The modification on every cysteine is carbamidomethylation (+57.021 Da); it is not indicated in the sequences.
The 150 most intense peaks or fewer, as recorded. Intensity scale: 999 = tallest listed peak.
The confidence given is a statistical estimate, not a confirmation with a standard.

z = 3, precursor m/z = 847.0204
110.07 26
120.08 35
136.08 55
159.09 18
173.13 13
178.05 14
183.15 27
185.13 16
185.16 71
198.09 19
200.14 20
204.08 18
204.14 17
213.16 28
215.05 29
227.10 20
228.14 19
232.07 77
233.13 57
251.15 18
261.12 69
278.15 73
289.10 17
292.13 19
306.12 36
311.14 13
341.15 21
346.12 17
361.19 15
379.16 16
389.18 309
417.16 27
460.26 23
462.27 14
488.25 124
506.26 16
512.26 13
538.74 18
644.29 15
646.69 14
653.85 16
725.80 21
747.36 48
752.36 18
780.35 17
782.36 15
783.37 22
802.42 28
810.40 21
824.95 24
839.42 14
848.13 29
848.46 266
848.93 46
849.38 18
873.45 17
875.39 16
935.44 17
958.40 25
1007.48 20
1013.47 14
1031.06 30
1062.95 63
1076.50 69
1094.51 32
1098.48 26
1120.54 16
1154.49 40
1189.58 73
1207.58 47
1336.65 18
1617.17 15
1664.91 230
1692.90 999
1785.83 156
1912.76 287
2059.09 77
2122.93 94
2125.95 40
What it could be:
1) ACGQPIPWEHCCPWMYFDGK (confidence 40%)
Observed mass: 2538.039 Da
Labelled peaks:
110.07 imm. H
120.08 imm. F
136.08 imm. Y
159.09 imm. W
204.08 a2
204.14 y2
232.07 b2
289.10 b3
417.16 b4
1154.49 y18^2+
1912.76 y14
2122.93 y16

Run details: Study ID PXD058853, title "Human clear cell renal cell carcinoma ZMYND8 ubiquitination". The analysed material came from Homo sapiens. Conditions of this sample: strain: HEK293T; material: cell lysate immunoprecipitate; genotype: overexpression of tagged ZMYND8, ubiquitin and SPOP. The proteins had been digested by trypsin. Instrument | LTQ Orbitrap Elite. Multiply charged fragments may be listed at their singly charged m/z, since the data were charge-deconvoluted.